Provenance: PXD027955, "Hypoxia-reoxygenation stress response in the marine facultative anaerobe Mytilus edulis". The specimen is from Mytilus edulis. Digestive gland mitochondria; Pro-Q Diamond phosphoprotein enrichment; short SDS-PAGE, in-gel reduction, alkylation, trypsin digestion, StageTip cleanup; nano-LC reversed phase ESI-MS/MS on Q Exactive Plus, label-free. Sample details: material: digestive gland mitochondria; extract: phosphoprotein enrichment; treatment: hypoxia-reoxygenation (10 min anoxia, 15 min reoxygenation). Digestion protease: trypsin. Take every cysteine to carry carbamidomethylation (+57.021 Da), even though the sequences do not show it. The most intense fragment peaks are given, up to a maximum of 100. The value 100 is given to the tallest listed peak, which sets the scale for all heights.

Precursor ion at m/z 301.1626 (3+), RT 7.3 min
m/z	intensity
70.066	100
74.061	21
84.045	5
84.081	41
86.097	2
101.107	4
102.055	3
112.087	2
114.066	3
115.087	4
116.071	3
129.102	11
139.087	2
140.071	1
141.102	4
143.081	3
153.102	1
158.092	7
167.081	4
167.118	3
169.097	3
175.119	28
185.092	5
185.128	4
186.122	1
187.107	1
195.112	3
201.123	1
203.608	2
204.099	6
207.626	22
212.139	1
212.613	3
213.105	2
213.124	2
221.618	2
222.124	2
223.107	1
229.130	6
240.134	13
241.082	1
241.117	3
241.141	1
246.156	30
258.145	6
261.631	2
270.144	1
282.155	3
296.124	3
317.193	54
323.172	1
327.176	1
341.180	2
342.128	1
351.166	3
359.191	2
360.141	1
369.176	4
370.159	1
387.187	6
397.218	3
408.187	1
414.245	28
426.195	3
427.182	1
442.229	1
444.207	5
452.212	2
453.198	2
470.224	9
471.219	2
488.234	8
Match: KEETPAAR
Reliability: almost certain, 99%
Elemental formula: C37H64N12O14
Bonds covered: 6 of 7
Taxon: Mytilus edulis
Neutral mass: 900.466 Da
Fragment matches:
m/z 175.119: y1
m/z 246.156: y2
m/z 317.193: y3
m/z 414.245: y4
m/z 207.626: y4++
m/z 258.145: b2
m/z 387.187: b3
m/z 488.234: b4
m/z 158.092: y1-NH3
m/z 229.130: y2-NH3
m/z 397.218: y4-NH3
m/z 240.134: b2-H2O
m/z 241.117: b2-NH3
m/z 369.176: b3-H2O
m/z 370.159: b3-NH3
m/z 185.092: b3-H2O++
m/z 470.224: b4-H2O
m/z 101.107: a1
m/z 359.191: a3
m/z 115.087: int(AA-CO)
m/z 141.102: int(PA-CO)
m/z 143.081: int(AA)
m/z 169.097: int(PA)
m/z 270.144: int(TPA)
m/z 341.180: int(TPAA)
m/z 342.128: int(EET-H2O)
m/z 360.141: int(EET)
m/z 70.066: P immonium
m/z 74.061: T immonium
m/z 84.045: E-H2O immonium
m/z 84.081: K-NH3 immonium
m/z 102.055: E immonium
m/z 112.087: R-NH3 immonium